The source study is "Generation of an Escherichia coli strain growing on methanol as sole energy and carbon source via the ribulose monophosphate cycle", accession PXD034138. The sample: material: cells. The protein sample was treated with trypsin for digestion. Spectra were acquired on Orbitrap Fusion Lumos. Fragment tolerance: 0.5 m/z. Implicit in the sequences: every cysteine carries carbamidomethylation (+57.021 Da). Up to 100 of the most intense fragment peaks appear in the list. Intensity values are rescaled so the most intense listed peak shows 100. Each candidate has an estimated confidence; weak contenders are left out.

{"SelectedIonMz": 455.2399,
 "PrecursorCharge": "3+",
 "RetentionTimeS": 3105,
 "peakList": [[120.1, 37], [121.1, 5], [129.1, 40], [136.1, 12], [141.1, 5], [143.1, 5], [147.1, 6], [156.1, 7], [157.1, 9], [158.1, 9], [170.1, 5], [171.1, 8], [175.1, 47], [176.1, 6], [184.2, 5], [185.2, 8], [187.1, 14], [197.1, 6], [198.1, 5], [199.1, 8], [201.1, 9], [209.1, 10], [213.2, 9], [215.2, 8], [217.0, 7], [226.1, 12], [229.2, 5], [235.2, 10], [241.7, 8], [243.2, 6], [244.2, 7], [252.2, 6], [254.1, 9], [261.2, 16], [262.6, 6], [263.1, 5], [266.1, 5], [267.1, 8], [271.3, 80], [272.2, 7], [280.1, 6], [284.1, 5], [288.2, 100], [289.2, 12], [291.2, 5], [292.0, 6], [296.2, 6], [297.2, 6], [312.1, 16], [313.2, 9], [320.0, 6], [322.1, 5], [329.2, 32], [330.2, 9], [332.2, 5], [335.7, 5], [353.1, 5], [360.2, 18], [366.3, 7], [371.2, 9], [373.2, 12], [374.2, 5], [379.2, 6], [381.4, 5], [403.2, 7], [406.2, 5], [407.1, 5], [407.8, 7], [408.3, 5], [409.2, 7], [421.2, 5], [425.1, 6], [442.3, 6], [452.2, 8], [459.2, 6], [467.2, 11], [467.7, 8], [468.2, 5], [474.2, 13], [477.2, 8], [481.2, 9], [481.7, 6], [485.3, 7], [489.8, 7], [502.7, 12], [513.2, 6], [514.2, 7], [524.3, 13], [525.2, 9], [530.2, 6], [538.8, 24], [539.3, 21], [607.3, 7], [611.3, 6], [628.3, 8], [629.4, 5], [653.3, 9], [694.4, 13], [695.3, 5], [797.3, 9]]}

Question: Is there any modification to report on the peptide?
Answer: The answer is no.

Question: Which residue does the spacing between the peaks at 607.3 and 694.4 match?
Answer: The spacing comes out at 87.1. That corresponds to serine (S), residue mass 87.0.

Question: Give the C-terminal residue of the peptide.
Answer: Arginine, R.

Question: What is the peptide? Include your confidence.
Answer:
* RRIDESGFDIR	0.99

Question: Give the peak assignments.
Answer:
120.1 immonium F
129.1 a1+
157.1 y1-H2O+ or b2++
158.1 y1-NH3+
175.1 y1+
271.3 b4++
288.2 y2+
481.2 b8++
524.3 b4-NH3+
538.8 b9++
607.3 y5+
694.4 y6+
695.3 y6+ M+1

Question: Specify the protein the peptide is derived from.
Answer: Ribulose-phosphate 3-epimerase (rpe, P0AG09), residues 163 to 173.

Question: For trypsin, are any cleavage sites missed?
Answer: Missed after R1 and R2; count 2.